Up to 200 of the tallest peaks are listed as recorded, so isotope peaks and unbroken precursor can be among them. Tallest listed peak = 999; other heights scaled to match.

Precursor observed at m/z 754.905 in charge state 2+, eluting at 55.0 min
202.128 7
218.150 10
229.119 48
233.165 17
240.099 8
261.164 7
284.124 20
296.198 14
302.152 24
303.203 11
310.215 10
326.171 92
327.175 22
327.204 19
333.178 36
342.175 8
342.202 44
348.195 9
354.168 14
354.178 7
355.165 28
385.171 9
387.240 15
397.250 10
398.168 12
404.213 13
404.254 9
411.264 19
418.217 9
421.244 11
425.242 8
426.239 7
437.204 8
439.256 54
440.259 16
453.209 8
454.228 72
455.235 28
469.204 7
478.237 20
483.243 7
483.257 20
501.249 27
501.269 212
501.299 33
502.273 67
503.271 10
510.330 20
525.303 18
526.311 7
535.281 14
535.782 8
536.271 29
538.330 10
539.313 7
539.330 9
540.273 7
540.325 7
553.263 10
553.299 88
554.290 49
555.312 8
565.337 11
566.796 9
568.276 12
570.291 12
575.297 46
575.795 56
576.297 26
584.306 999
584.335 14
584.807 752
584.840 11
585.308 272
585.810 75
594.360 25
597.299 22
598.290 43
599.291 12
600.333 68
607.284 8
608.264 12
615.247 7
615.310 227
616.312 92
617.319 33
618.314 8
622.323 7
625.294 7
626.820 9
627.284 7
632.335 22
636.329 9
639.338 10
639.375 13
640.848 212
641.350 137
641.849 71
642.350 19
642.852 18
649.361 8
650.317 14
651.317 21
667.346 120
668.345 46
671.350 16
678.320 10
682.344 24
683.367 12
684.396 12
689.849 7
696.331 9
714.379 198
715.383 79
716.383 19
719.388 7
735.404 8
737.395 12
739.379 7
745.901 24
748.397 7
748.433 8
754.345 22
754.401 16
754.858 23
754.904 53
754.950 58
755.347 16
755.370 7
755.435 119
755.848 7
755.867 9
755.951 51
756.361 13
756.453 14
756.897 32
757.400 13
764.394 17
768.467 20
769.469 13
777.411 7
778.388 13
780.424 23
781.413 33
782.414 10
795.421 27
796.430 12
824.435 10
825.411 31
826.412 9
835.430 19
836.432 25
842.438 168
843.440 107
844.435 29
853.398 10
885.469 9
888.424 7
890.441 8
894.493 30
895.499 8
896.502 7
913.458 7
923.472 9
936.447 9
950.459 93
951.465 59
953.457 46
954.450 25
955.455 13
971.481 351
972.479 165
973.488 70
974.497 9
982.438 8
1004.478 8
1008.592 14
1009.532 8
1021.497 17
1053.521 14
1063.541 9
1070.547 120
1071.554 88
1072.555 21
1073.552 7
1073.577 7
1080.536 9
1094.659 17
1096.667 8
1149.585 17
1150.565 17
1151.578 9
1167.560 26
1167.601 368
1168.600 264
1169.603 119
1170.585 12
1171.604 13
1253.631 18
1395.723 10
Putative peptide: LDIPVEQVNPADAK
Confidence: high
Chemical formula: C66H109N17O23; Monoisotopic mass: 1507.7882 Da; Explained intensity: 77%
Fragment matches:
218.150: y2
229.119: b2
284.124: int(PAD)
310.215: int(IPV)
326.171: int(DIP)
327.175: int(DIP) 13C
333.178: y3
342.175: int(QVN)
342.202: b3
355.165: int(PADA)
398.168: int(NPAD)
404.213: y4
411.264: a4
421.244: b4-H2O
425.242: int(DIPV)
439.256: b4
440.259: b4 13C
454.228: int(PVEQ)
455.235: int(PVEQ) 13C
483.257: y5-H2O
501.269: y5
502.273: y5 13C
503.271: y5 13C2
510.330: a5
538.330: b5
553.299: int(PVEQV)
575.297: y11-H2O^2+
575.795: y11-NH3^2+
576.297: y11-NH3^2+ 13C
584.306: y11^2+
584.807: y11^2+ 13C
585.308: y11^2+ 13C2
585.810: y11^2+ 13C3
597.299: y6-H2O
598.290: y6-NH3
599.291: y6-NH3 13C
615.310: y6
616.312: y6 13C
617.319: y6 13C2
632.335: y12-NH3^2+
640.848: y12^2+
641.350: y12^2+ 13C
641.849: y12^2+ 13C2
642.350: y12^2+ 13C3
649.361: b6-H2O
667.346: int(PVEQVN)
668.345: int(PVEQVN) 13C
689.849: y13-NH3^2+
714.379: y7
715.383: y7 13C
716.383: y7 13C2
745.901: prec-H2O^2+
754.904: prec^2+
777.411: b7-H2O
795.421: b7
796.430: b7 13C
824.435: y8-H2O
825.411: y8-NH3
826.412: y8-NH3 13C
842.438: y8
843.440: y8 13C
894.493: b8
895.499: b8 13C
896.502: b8 13C2
971.481: y9
972.479: y9 13C
973.488: y9 13C2
974.497: y9 13C3
1053.521: y10-NH3
1070.547: y10
1071.554: y10 13C
1072.555: y10 13C2
1073.552: y10 13C3
1149.585: y11-H2O
1150.565: y11-NH3
1151.578: y11-NH3 13C
1167.601: y11
1168.600: y11 13C
1169.603: y11 13C2
1395.723: y13

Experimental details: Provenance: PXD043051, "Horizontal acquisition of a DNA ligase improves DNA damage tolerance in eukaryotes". The sample was prepared from Adineta vaga. Conditions of this sample: material: whole animal soluble protein extract. Enzyme: trypsin. Mass spectrometer used: timsTOF Pro.